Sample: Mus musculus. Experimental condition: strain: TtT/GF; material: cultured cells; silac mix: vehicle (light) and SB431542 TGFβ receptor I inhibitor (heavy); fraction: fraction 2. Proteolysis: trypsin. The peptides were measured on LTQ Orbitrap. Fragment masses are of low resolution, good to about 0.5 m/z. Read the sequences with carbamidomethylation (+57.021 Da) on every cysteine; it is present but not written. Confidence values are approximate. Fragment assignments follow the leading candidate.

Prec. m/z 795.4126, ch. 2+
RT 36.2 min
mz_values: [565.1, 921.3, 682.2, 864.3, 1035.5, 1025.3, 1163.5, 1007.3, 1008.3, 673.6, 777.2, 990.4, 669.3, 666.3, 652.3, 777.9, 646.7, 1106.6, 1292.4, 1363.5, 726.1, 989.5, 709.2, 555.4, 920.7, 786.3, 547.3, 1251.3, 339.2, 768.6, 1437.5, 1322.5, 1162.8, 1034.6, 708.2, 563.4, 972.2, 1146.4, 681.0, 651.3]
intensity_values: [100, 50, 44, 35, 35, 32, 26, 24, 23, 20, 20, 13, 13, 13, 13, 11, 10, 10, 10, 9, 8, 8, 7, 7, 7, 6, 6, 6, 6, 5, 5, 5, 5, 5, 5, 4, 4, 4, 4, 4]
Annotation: 339.2 y3, 565.1 y5, 666.3 y6, 864.3 y8, 921.3 y9, 1035.5 y10, 1106.6 y11, 1163.5 y12, 1292.4 y13, 646.7 y13^2, 1363.5 y14, 682.2 y14^2, 555.4 b6, 669.3 b7, 726.1 b8, 1025.3 b11, 1251.3 b13, 1322.5 b14, 1437.5 b15, 547.3 y5-18, 1146.4 y12-17, 651.3 b7-18, 652.3 b7-17, 708.2 b8-18, 709.2 b8-17, 1007.3 b11-18, 786.3 prec-18^2
ID: IIAEGANGPTTPEADK(+6) (confident, 99%)
Mods: a heavy SILAC label on K16; Molecular formula: C61[13C]6H110N18O26; Bond coverage: 12 of 15